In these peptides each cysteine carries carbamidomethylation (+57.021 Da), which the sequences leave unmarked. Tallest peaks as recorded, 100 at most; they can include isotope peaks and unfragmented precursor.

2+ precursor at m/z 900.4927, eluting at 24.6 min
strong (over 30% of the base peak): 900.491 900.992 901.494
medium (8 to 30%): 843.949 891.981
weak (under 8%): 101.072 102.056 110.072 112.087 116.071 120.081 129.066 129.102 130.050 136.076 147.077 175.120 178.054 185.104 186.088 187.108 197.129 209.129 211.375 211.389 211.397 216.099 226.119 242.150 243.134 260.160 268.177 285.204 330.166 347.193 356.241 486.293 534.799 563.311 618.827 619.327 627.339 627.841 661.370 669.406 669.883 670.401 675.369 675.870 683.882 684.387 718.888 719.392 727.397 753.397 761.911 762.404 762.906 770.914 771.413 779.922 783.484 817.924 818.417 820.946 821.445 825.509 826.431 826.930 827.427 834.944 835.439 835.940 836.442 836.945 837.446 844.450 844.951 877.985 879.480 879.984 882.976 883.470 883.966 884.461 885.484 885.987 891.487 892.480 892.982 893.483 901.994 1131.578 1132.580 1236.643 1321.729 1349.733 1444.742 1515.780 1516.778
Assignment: KRAALERENGQLSSQL (confidence 0.99)
Formula: C74H130N26O26 | Calculated monoisotopic mass: 1798.9650 Da | Mass error: +3.3 ppm | Matched intensity: 86% | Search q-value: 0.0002 | Measured neutral mass: 1798.971 Da
Peak assignments: 260.160 y2+, 347.193 y3+, 675.369 y6+, 1131.578 y10+, 1444.742 y13+, 1515.780 y14+, 285.204 b2+, 356.241 b3+, 669.406 b6+, 825.509 b7+, 534.799 b9++, 563.311 b10++, 627.339 b11++, 683.882 b12++, 727.397 b13++, 770.914 b14++, 834.944 b15++, 242.150 y2-H2O+, 243.134 y2-NH3+, 330.166 y3-NH3+, 268.177 b2-NH3+, 1236.643 b11-NH3+, 618.827 b11-NH3++, 1349.733 b12-NH3+, 718.888 b13-NH3++, 761.911 b14-H2O++, 762.404 b14-NH3++, 826.431 b15-NH3++, 891.487 prec-H2O++, 891.981 prec-NH3++, 900.491 prec++, 186.088 int(GQ), 216.099 int(SQ), 101.072 Imm-Q, 102.056 Imm-E, 112.087 Imm-R-NH3, 619.327 b11-NH3++ 13C, 627.841 b11++ 13C, 684.387 b12++ 13C, 719.392 b13-NH3++ 13C, 762.906 b14-NH3++ 13C, 771.413 b14++ 13C, 826.930 b15-NH3++ 13C, 827.427 b15-NH3++ 13C2, 835.439 b15++ 13C, 835.940 b15++ 13C2, 836.442 b15++ 13C3, 892.480 prec-NH3++ 13C, 892.982 prec-NH3++ 13C2, 893.483 prec-NH3++ 13C3, 900.992 prec++ 13C, 901.494 prec++ 13C2, 901.994 prec++ 13C3, 1132.580 y10+ 13C, 1516.778 y14+ 13C

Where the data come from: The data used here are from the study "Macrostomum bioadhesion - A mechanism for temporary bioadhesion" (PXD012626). The material is from Macrostomum lignano. Sample details: strain: DV1; material: tail tissue; extract: deglycosylated. Enzyme used for proteolysis: Lys-N. The mass spectrometer used was Q Exactive, with HCD as the fragmentation method.